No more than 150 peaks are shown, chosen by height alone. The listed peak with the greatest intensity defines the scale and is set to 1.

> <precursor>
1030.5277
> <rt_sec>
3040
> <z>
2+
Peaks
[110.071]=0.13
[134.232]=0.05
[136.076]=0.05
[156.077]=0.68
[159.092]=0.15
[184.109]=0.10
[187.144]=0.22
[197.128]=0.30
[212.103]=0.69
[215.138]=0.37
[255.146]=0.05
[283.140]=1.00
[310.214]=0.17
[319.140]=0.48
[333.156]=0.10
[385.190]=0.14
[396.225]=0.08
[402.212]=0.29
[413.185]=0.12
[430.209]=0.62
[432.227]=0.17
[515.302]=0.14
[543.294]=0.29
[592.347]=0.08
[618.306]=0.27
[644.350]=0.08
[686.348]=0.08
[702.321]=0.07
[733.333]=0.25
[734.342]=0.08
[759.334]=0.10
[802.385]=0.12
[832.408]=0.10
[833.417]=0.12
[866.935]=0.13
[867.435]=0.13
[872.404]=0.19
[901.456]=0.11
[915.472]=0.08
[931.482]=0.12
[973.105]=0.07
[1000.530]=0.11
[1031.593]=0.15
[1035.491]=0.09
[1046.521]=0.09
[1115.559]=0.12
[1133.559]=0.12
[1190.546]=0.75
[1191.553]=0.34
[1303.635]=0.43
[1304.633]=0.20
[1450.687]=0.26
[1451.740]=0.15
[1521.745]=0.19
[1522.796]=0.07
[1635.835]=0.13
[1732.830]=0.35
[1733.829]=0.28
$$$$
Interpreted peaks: 110.071 Imm-H, 136.076 Imm-Y, 156.077 y1, 159.092 Imm-W, 184.109 internal-PN-CO, 187.144 a2, 197.128 b2-H2O, 212.103 internal-PN, 215.138 b2, 283.140 internal-PNA, 310.214 b3-H2O, 319.140 y2, 333.156 internal-NAF, 396.225 internal-IPNA, 430.209 internal-PNAF, 432.227 y3, 543.294 internal-PNAFI, 592.347 b6-H2O, 618.306 y4, 733.333 y5, 734.342 y5 isotope, 832.408 y6, 866.935 y15 2+, 867.435 y15 2+ isotope, 931.482 y7, 1190.546 y10, 1191.553 y10 isotope, 1303.635 y11, 1304.633 y11 isotope, 1450.687 y12, 1521.745 y13, 1732.830 y15, 1733.829 y15 isotope
Possible sequences: {"ITIPNAFIGSDVVDWLYH": 0.50, "ITIPNAFLGSDVVDWLYH": 0.50}
I/L variants: identical fragment masses.

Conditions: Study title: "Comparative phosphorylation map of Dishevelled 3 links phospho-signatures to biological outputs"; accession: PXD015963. The sample analysed here came from Homo sapiens. The study maps phosphorylation of human DVL3 induced by eight kinases (CK1ε, NEK2, PLK1, CK2α, RIPK4, PKCδ, TTBK2, Aurora A) to link phospho-signatures to function. FLAG-DVL3 was overexpressed in HEK293T cells alone (two controls per experiment) or with one kinase in three independent experiments. Immunoprecipitated DVL3 was analysed both unenriched (site occupancy) and after TiO2 phosphopeptide enrichment. Sample conditions: strain: HEK293T; material: cells, anti-FLAG immunoprecipitate (DVL3 gel band); genotype: FLAG-DVL3 overexpression; treatment: TTBK2 co-expression; extract: unenriched digest. Proteins were subjected to digestion with trypsin. Acquired on LTQ Orbitrap Elite with HCD.